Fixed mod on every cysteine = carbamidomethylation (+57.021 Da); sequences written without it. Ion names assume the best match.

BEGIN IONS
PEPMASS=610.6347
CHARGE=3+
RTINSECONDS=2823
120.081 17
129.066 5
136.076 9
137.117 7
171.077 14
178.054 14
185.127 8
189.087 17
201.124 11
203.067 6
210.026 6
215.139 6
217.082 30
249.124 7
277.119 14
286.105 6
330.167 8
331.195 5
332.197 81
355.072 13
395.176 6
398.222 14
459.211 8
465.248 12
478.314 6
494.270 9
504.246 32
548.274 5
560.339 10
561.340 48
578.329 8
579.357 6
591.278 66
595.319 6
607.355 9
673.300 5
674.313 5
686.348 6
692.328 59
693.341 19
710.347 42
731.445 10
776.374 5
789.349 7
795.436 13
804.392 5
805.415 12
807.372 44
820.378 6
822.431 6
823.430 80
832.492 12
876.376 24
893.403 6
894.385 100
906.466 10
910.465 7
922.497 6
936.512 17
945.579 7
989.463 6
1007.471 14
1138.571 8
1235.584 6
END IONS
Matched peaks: 120.081 [imm F], 185.127 [y1], 189.087 [a2], 201.124 [int(IS)], 203.067 [int(SD)], 217.082 [b2], 330.167 [b3], 332.197 [y2], 395.176 [y7-H2O^2], 459.211 [b4], 478.314 [int(K[+8.0142]DII)], 494.270 [int(DLEK[+8.0142])], 504.246 [y4], 591.278 [y5], 595.319 [b5], 674.313 [y6-H2O], 686.348 [y12^2], 692.328 [y6], 710.347 [b6], 789.349 [y7-H2O], 795.436 [a7], 805.415 [b7-H2O], 823.430 [b7], 876.376 [y8-H2O], 894.385 [y8], 936.512 [b8], 989.463 [y9-H2O], 1007.471 [y9], 1138.571 [b10], 1235.584 [y11]
Ranking:
* TDLEK[+8.0142]DIISDTSGDFR[+10.0083] | 99%
Mods: a heavy SILAC label on K5 and a heavy SILAC label on R16; Formula: C64[13C]12H122N14[15N]6O31; Theoretical neutral mass: 1828.8810 Da; Bonds covered: 12 of 15; Measured neutral mass: 1828.882 Da; Order not shown by the fragments: T1-D2, S9-D10, G13-D14

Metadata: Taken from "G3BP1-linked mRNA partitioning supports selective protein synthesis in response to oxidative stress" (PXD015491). The sample originates from Homo sapiens. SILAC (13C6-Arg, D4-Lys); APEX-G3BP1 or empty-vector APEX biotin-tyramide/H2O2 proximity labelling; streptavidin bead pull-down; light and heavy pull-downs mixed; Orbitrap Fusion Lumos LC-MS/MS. Experimental condition: strain: PC-3; material: cells; extract: streptavidin pull-down of APEX-biotinylated proteins; silac mix: light empty-vector APEX control and heavy APEX-G3BP1. The digesting enzyme was trypsin. Measured on Orbitrap Fusion Lumos (HCD).